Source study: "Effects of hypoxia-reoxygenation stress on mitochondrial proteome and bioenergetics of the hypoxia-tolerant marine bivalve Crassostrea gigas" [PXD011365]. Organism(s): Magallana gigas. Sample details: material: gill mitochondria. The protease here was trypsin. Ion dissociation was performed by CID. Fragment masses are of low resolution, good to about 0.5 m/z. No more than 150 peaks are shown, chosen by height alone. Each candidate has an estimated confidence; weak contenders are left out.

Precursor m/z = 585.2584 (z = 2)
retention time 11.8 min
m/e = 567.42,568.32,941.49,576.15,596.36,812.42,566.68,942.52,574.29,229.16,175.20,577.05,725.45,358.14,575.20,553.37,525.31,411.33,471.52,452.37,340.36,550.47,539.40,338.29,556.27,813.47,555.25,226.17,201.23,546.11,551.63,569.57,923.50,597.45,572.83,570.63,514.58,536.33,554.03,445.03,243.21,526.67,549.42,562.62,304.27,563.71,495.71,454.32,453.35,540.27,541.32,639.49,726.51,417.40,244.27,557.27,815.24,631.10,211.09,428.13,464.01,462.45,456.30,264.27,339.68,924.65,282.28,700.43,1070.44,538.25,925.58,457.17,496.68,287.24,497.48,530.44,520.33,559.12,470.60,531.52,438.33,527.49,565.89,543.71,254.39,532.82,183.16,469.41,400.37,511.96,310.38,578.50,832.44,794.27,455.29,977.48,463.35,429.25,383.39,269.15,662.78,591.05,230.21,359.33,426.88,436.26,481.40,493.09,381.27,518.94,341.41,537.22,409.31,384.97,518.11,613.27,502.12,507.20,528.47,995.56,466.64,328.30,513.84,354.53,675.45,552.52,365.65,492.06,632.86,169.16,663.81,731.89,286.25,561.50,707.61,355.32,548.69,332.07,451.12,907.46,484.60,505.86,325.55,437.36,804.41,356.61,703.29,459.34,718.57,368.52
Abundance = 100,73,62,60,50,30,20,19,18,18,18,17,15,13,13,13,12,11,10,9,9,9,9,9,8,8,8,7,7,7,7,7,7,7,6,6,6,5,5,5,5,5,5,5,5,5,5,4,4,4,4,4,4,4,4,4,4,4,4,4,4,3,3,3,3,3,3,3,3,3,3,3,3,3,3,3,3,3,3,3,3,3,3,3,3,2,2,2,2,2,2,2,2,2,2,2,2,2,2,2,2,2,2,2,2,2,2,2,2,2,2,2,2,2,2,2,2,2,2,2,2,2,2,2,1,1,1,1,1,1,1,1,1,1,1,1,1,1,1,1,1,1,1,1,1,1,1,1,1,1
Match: VEESEGSNYR
Probability: 99%
Precursor error: +2.2 ppm | Explained intensity: 42% | Precursor neutral mass: 1168.502 Da
Identified fragments: 175.20 is y1; 201.23 is a2; 211.09 is b2-H2O; 229.16 is b2; 338.29 is y2; 340.36 is b3-H2O; 358.14 is b3; 359.33 is b3 M+1; 452.37 is y3; 471.52 is y8 2+; 539.40 is y4; 540.27 is y4 M+1; 556.27 is b5-H2O; 557.27 is b5-H2O M+1; 574.29 is b5; 576.15 is p-H2O 2+; 596.36 is y5; 597.45 is y5 M+1; 700.43 is b7-H2O; 725.45 is y6; 726.51 is y6 M+1; 812.42 is y7; 813.47 is y7 M+1; 832.44 is b8; 923.50 is y8-H2O; 924.65 is y8-H2O M+1; 941.49 is y8; 942.52 is y8 M+1; 977.48 is b9-H2O; 1070.44 is y9